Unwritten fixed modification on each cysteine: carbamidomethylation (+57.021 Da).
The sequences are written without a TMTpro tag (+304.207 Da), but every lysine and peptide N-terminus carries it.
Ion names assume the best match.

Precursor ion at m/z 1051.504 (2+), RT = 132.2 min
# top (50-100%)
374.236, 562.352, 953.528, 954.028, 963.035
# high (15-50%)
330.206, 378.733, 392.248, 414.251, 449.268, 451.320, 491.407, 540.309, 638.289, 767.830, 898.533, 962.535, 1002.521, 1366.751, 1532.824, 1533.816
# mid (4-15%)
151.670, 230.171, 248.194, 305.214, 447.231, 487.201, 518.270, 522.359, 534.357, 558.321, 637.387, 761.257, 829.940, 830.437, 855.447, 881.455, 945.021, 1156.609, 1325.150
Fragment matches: 447.23 [y5]; 518.27 [y6]; 855.45 [y9]; 1156.61 [y12]; 1366.75 [y14]; 1532.82 [y16-H3PO4]; 638.29 [b3-H3PO4]; 1002.52 [prec-H3PO4(2+)]; 305.21 [whole tag]; 1533.82 [y16-H3PO4+i]
Candidate: S[+79.9663]PS[+79.9663]PISTLSHLAGSAGR (good)
Modified residues: phosphorylation on S1 and phosphorylation on S3
Elemental formula: C77[13C]7H143N23[15N]2O33P2
Monoisotopic mass: 2100.9931 Da
Matched intensity: 20%
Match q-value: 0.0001
Protein's organism: Mus musculus
Order not fixed by the main ion series: S1-S3, P4-I5, S6-L8, S9-L11, G13-R17

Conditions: Sample: Mus musculus. Experimental condition: material: whole brain; time: postnatal day 21; extract: phosphopeptide immunoaffinity enrichment. The proteins were cleaved with trypsin. How were the spectra acquired? On Orbitrap Fusion, using HCD.